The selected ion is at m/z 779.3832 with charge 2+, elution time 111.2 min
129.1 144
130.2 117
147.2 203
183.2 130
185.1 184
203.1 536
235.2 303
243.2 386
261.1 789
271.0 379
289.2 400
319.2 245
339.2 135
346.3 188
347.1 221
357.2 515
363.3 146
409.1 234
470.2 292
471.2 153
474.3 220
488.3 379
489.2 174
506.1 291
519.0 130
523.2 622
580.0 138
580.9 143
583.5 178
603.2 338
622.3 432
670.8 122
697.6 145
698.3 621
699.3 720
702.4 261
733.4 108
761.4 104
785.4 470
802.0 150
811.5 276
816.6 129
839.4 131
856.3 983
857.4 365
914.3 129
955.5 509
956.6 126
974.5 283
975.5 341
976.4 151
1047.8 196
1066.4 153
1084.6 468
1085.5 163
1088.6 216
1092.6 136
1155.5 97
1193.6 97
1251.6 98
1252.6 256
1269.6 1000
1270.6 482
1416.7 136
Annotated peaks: 409.1 = y3 | 523.2 = y4 | 622.3 = y5 | 785.4 = y6 | 856.3 = y7 | 955.5 = y8 | 1084.6 = y9 | 1269.6 = y11 | 1416.7 = y12 | 289.2 = b2 | 346.3 = b3 | 474.3 = b4 | 603.2 = b5 | 702.4 = b6 | 129.1 = y1-H2O | 839.4 = y7-NH3 | 1251.6 = y11-H2O | 1252.6 = y11-NH3 | 271.0 = b2-H2O | 261.1 = a2 | 857.4 = y7 iso1 | 956.6 = y8 iso1 | 1085.5 = y9 iso1 | 1270.6 = y11 iso1
Possible sequences:
#1 [Acetyl]-VFGQEVAYVNFDK (prob. 0.85)
Modified residues: acetylation on the N-terminus
Chemical formula: C73H104N16O22
Calculated monoisotopic mass: 1556.7511 Da
Precursor mass error: +0.5 ppm
Explained intensity: 50%
Cleavages seen: 10 of 12
Precursor neutral mass: 1556.752 Da

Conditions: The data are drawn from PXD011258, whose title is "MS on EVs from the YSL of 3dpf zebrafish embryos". The sample was obtained from Danio rerio. Cleaved with trypsin. MS instrument: LTQ Orbitrap | fragmentation: HCD. Fragment tolerance: 0.5 m/z.